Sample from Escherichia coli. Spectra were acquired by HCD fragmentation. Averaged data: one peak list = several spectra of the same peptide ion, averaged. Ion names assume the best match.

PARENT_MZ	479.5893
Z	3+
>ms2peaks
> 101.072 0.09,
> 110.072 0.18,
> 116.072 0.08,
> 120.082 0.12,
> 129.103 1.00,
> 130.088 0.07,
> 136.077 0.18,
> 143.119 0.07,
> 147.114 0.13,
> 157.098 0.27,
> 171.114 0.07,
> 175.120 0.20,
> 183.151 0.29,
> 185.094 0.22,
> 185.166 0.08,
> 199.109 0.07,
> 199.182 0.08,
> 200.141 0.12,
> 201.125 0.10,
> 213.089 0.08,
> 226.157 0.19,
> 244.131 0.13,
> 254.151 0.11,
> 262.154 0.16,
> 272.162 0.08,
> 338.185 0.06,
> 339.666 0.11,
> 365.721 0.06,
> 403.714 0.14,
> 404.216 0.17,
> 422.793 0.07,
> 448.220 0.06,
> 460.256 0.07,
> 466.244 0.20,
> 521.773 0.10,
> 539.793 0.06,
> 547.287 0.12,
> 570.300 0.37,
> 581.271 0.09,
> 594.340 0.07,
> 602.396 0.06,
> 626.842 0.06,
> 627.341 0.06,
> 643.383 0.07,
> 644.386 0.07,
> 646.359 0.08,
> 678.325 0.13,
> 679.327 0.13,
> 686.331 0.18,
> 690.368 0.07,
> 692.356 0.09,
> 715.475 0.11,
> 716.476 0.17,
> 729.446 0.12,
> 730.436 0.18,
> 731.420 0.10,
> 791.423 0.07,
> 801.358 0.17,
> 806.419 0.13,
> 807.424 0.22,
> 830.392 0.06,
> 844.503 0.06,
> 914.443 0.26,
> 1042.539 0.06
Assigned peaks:
175.120: y1 +R
338.185: y2 +Y
466.244: y3 +Q
686.331: y5 +GY
801.358: y6 +D
914.443: y7 +L
1042.539: y8 +K
521.773: y8^2
570.300: y9^2 +P
626.842: y10^2 +L
185.094: b2 +SP
157.098: a2
101.072: immonium Q
136.077: immonium Y
627.341: y10^2 isotope
Peptide call: SPLPKLDGYQYR (prob. 0.99)
Mods: none
Calculated monoisotopic mass: 1435.7460 Da
Share of listed intensity explained: 29%
Bond coverage: 9 of 11
Source protein: Uncharacterized ABC transporter ATP-binding protein YadG (yadG, P36879)
Location: 240-251
Organism: Escherichia coli
Stretches of unproven order: S1-P2, G8-Y9